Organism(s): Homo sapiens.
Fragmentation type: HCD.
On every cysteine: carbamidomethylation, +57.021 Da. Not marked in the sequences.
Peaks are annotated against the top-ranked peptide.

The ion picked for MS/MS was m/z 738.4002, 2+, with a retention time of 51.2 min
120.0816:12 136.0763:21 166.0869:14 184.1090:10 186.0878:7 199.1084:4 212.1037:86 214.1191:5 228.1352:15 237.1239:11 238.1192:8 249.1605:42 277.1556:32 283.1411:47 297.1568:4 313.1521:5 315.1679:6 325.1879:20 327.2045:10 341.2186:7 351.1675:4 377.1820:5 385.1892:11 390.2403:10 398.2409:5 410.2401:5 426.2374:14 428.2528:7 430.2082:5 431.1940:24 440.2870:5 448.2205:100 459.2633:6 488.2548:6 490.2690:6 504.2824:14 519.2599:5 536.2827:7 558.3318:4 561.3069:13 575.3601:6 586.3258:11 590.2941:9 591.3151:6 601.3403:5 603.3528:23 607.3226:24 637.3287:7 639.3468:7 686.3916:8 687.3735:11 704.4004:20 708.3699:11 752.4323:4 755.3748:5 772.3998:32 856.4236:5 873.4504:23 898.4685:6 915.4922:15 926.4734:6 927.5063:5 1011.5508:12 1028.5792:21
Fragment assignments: y1 = 166.09 | y2 = 237.12 | y3 = 351.17 | y4 = 448.22 | y5 = 561.31 | y7 = 772.40 | y8 = 873.45 | b2 = 277.16 | b3 = 390.24 | b4 = 504.28 | b5 = 603.35 | b6 = 704.40 | b8 = 915.49 | b9 = 1028.58 | y4-H2O = 430.21 | y4-NH3 = 431.19 | y7-NH3 = 755.37 | y8-NH3 = 856.42 | b5-NH3 = 586.33 | b6-H2O = 686.39 | b6-NH3 = 687.37 | b8-NH3 = 898.47 | b9-NH3 = 1011.55 | a2 = 249.16 | a5 = 575.36 | internal-PN-CO = 184.11 | internal-NA = 186.09 | internal-TP = 199.11 | internal-PN = 212.10 | internal-NV = 214.12 | internal-LN = 228.14 | internal-PNA = 283.14 | internal-NVT-H2O = 297.16 | internal-TPN = 313.15 | internal-NVT = 315.17 | internal-PNL = 325.19 | internal-LNV = 327.20 | internal-ILN = 341.22 | internal-TPNL = 426.24 | internal-LNVT = 428.25 | internal-ILNV = 440.29 | internal-PNLPN = 536.28 | internal-PNLPNA = 607.32 | imm. F = 120.08 | imm. Y = 136.08
Shortlist:
* YILNVTPNLPNAF: 0.99
Chemical formula: C70H106N16O19
Monoisotopic mass: 1474.7820 Da
Precursor mass error: +2.6 ppm
Bonds covered: 10 of 12
Organism: Homo sapiens
Measured neutral mass: 1474.786 Da
Order not shown by the fragments: Y1-I2, P7-N8